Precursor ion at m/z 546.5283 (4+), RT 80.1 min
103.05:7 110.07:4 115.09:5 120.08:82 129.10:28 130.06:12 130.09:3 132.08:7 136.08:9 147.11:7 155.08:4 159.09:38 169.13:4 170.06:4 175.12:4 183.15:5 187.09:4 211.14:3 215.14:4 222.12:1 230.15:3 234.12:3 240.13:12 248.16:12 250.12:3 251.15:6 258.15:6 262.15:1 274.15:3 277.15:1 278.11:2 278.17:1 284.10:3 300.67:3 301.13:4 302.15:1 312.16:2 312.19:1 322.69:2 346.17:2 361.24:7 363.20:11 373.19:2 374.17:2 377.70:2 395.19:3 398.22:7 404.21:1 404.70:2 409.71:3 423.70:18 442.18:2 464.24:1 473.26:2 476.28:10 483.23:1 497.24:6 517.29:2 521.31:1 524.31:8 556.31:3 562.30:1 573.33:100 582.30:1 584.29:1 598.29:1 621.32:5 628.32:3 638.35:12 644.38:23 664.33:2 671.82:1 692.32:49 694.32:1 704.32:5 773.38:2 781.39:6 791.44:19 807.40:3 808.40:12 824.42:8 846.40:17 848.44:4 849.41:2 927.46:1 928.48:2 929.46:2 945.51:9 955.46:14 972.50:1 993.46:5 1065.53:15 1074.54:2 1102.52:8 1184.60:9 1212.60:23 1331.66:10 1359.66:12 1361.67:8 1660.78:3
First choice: KEPVDNRPEFFWNYLTK
How sure: 99%
Mods: none
Monoisotopic mass: 2182.0847 Da
Error: -0.3 ppm
Matched intensity: 40%
Backbone bonds with an ion: 9 of 16
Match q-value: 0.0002
Protein match: Male fertility factor kl5 (kl-5, Q5LJN5)
Protein positions: 8-24
Species: Drosophila melanogaster
Observed mass: 2182.084 Da
Peak identities: 120.08 -> Imm-F, 159.09 -> Imm-W, 129.10 -> y1-H2O, 1212.60 -> b10, 1065.53 -> b9, 1359.66 -> b11, 638.35 -> y5, 248.16 -> y2, 240.13 -> b2-H2O, 1331.66 -> a11, 1184.60 -> a10, 136.08 -> Imm-Y, 824.42 -> y6, 524.31 -> y4, 361.24 -> y3, 147.11 -> y1, 258.15 -> b2, 621.32 -> y5-NH3, 130.09 -> y1-NH3, 230.15 -> a2, 807.40 -> y6-NH3, 374.17 -> PEF internal, 664.33 -> y10-NH3++, 773.38 -> b12++, 312.16 -> PVD internal, 582.30 -> PVDNR internal, 598.29 -> b10-NH3++, 404.21 -> y6-NH3++, 671.82 -> b11-NH3++

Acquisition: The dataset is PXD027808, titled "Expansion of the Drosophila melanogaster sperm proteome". Derived from Drosophila melanogaster. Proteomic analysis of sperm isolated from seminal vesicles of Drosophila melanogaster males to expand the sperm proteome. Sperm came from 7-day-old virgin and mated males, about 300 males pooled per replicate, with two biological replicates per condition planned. Sample conditions: strain: w1118; material: sperm from seminal vesicles; time: 7 days old; medium: cornmeal medium. The protease here was trypsin. Instrument used: Q Exactive.